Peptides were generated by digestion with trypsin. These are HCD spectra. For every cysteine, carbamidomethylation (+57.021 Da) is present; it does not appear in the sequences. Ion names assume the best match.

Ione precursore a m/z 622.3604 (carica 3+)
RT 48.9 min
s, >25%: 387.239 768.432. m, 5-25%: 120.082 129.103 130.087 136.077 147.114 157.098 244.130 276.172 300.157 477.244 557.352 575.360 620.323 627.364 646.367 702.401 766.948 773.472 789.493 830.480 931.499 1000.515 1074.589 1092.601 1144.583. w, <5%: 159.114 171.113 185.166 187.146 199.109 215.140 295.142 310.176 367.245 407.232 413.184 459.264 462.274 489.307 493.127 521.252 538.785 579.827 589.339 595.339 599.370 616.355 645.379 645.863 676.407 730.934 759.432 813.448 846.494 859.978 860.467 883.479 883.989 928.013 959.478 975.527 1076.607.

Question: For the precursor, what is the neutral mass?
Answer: 1864.059 Da, obtained as 3 × (m/z − 1.00728).

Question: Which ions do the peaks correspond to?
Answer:
* 147.114 = y1
* 310.176 = y2
* 407.232 = y3
* 773.472 = y6
* 387.239 = y6^2
* 975.527 = y8
* 538.785 = y9^2
* 595.339 = y10^2
* 645.863 = y11^2
* 702.401 = y12^2
* 589.339 = y15^3
* 462.274 = b4
* 575.360 = b5
* 676.407 = b6
* 789.493 = b7
* 1092.601 = b10
* 859.978 = b15^2
* 129.103 = y1-H2O
* 130.087 = y1-NH3
* 557.352 = b5-H2O
* 1074.589 = b10-H2O
* 159.114 = a2
* 616.355 = prec-H2O^3
* 187.146 = internal IT-CO
* 215.140 = internal IT
* 276.172 = internal FK
* 367.245 = internal PRL
* 627.364 = internal PRLPY
* 120.082 = F immonium
* 136.077 = Y immonium

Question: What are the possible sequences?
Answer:
#1 VSFKITLTSDPRLPYK (confidence 99%)